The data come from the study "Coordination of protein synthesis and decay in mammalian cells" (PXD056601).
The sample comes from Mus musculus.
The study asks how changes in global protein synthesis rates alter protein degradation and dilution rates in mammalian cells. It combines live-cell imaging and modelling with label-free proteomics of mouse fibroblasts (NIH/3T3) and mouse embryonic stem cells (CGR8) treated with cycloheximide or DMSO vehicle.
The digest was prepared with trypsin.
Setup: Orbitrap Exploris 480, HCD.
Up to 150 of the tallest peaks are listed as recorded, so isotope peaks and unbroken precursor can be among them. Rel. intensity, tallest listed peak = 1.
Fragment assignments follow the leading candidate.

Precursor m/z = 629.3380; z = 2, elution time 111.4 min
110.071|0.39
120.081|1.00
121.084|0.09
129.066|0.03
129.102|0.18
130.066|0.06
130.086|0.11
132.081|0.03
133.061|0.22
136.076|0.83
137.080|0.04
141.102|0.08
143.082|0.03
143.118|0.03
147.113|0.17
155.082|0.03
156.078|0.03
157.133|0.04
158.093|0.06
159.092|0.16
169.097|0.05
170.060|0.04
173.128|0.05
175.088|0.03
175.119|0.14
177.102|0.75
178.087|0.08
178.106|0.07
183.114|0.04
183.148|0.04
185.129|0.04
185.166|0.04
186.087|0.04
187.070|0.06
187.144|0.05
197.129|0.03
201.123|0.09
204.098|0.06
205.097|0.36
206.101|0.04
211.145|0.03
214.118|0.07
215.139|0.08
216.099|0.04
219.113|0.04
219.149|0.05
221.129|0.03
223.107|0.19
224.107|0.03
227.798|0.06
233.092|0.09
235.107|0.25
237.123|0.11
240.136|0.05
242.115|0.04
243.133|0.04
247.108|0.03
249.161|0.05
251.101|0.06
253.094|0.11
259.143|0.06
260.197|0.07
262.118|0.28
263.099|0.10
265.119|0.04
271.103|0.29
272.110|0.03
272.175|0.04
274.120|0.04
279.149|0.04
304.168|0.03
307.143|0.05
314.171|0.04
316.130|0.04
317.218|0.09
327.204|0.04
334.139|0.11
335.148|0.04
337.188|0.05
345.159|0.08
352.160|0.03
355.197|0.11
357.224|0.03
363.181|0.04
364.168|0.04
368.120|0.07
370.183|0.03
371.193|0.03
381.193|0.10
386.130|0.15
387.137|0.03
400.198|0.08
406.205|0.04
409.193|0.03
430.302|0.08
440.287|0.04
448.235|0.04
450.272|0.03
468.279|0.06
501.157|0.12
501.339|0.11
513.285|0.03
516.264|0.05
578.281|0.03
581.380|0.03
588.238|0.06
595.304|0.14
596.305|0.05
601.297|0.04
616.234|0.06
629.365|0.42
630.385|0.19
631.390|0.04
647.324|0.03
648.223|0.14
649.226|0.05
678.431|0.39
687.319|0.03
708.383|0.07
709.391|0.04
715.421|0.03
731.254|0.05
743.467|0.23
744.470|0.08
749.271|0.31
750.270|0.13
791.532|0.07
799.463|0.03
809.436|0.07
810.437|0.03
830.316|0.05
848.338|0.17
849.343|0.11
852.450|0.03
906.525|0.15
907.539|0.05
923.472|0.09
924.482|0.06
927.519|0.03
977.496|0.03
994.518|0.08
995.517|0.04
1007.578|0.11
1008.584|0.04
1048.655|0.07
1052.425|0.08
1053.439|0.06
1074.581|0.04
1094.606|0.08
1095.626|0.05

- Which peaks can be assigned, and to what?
  147.113: y1+
260.197: y2+
317.218: y3+
430.302: y4+
501.339: y5+
743.467: y7+
906.525: y8+
1007.578: y9+
1094.606: y10+
251.101: b2+
129.102: y1-H2O+
130.086: y1-NH3+
233.092: b2-H2O+
334.139: b3-H2O+
223.107: a2+
314.171: int. LEA
371.193: int. EALG
136.076: imm(Y)
137.080: imm(Y) isotope
744.470: y7+ isotope
1008.584: y9+ isotope

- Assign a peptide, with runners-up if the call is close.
  YSTYLEALGIK (confidence 99%)